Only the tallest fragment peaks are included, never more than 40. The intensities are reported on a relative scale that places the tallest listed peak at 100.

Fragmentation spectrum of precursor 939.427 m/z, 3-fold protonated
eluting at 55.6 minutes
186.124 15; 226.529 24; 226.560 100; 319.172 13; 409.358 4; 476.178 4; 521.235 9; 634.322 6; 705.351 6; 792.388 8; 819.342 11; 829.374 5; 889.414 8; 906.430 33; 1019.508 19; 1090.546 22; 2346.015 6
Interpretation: NVM[Oxidation]DYGAKGDGVTDDTAAINSAISDGSR
Match probability: 0.90
Molecular formula: C113H182N34O48S | Monoisotopic mass: 2815.2566 Da | Bonds covered: 9 of 27 | Neutral mass: 2815.259 Da | Residues the ladder does not order: N1-D4, Y5-A17, S24-D25, G26-R28
Peaks accounted for:
a2 186.124
y3 319.172
b4 476.178
y5 521.235
y6 634.322
y7 705.351
y8 792.388
b16-H2O^2 819.342
y9-NH3 889.414
y9 906.430
y10 1019.508
y11 1090.546

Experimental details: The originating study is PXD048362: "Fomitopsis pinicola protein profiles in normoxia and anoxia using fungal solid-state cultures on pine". The sample was taken from Fomitopsis pinicola. The proteins were cleaved with trypsin. The mass spectrometer used for acquisition was Orbitrap Exploris 480.